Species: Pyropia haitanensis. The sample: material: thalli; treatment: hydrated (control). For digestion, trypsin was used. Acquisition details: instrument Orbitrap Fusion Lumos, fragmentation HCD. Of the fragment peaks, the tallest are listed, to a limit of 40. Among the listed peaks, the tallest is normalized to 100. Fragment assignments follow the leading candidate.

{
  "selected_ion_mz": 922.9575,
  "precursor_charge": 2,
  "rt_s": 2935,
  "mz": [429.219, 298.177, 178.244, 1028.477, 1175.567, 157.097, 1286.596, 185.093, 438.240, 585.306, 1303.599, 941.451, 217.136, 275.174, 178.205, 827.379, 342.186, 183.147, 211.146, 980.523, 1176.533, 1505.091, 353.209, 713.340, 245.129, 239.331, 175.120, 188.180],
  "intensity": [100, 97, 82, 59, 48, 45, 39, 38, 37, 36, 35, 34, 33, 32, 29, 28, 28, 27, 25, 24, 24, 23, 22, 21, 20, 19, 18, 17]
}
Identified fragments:
ion	m/z
y3 +AGK	275.174
y4 +Y	438.240
y5 +F	585.306
y10	941.451
y11 +S	1028.477
y12 +F	1175.567
y13 +Q	1303.599
b2 +SP	185.093
b3 +I	298.177
b4 +M	429.219
y13-NH3	1286.596
a2	157.097
int. PI	211.146
int. PIM	342.186
Suggested sequence: SPIMIQFSNGGGAFYAGK, probability 99%
Mods: none
Elemental formula: C84H125N21O24S
Precursor mass error: +4.2 ppm
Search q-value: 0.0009